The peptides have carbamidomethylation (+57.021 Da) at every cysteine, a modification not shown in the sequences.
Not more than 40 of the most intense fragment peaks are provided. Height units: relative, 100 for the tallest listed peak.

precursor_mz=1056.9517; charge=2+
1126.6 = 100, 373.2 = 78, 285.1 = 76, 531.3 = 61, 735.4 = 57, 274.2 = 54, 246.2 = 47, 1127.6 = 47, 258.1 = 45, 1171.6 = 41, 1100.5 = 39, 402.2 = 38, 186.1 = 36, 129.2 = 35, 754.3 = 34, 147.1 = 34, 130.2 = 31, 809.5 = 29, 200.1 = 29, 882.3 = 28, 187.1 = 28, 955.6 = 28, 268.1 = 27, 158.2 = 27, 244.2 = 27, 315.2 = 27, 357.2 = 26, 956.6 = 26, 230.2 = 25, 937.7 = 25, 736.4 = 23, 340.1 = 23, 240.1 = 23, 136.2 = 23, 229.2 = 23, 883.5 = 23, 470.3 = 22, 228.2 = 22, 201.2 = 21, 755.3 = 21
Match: SWQEVENNPFFCSDPEK
Reliability: high
Alternatives: none
PTMs: only the fixed ones | Molecular formula: C93H129N23O32S | Precursor error: -0.3 ppm | Backbone bonds with an ion: 8 of 16 | Neutral mass: 2111.889 Da
Annotation:
1126.6 = 100 = y9, 373.2 = 78 = y3, 285.1 = 76 = unknown, 531.3 = 61 = b4, 735.4 = 57 = y6, 274.2 = 54 = b2, 246.2 = 47 = a2, 1127.6 = 47 = y9 isotope, 258.1 = 45 = unknown, 1171.6 = 41 = unknown, 1100.5 = 39 = unknown, 402.2 = 38 = b3, 186.1 = 36 = unknown, 129.2 = 35 = y1-H2O, 754.3 = 34 = unknown, 147.1 = 34 = y1, 130.2 = 31 = unknown, 809.5 = 29 = unknown, 200.1 = 29 = unknown, 882.3 = 28 = y7, 187.1 = 28 = unknown, 955.6 = 28 = unknown, 268.1 = 27 = unknown, 158.2 = 27 = unknown, 244.2 = 27 = unknown, 315.2 = 27 = unknown, 357.2 = 26 = unknown, 956.6 = 26 = unknown, 230.2 = 25 = unknown, 937.7 = 25 = unknown, 736.4 = 23 = y6 isotope, 340.1 = 23 = unknown, 240.1 = 23 = unknown, 136.2 = 23 = unknown, 229.2 = 23 = unknown, 883.5 = 23 = unknown, 470.3 = 22 = y4-H2O, 228.2 = 22 = unknown, 201.2 = 21 = unknown, 755.3 = 21 = unknown

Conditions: The sample under study is from Buchnera aphidicola str. APS (Acyrthosiphon pisum). Recorded for this sample: strain: APS (symbiont of Acyrthosiphon pisum); material: Buchnera cells isolated from pea aphids; host: Acyrthosiphon pisum line LSR1, 4th instar. The digest was prepared with trypsin. For these measurements the instrument was Orbitrap Fusion. Fragment tolerance: 0.5 m/z.